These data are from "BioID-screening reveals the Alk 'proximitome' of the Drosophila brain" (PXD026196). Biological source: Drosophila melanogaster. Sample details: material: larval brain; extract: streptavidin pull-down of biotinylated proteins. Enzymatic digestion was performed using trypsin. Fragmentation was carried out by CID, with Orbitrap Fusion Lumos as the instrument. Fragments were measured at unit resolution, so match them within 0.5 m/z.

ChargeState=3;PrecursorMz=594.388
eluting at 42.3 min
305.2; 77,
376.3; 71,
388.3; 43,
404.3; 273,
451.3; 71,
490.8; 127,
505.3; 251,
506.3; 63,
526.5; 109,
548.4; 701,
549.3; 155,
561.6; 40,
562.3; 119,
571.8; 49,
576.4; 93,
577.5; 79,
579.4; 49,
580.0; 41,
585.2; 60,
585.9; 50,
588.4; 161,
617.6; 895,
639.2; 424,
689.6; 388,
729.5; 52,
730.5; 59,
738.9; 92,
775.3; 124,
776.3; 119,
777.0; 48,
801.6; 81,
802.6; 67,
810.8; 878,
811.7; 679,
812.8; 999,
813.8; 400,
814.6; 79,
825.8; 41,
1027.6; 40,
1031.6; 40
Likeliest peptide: [+304.2071]-VTPGAAK[+304.2071]PK[+304.2071]
Certainty: firm, 99%
Other candidates: none
Source protein: GH26392p (Dmel\CG32278, Q9VZU0); Protein positions: 11-19; Neutral mass: 1780.142 Da; Residues whose order the peaks leave open: P3-G4
Annotation: 451.3 -> y1, 548.4 -> y2, 490.8 -> y3^2+, 526.5 -> y4^2+, 562.3 -> y5^2+, 639.2 -> y7^2+, 689.6 -> y8^2+, 404.3 -> b1, 505.3 -> b2, 730.5 -> b5, 801.6 -> b6, 617.6 -> b7^2+, 376.3 -> a1, 588.4 -> p-H2O^3+, 506.3 -> b2 M+1, 549.3 -> y2 M+1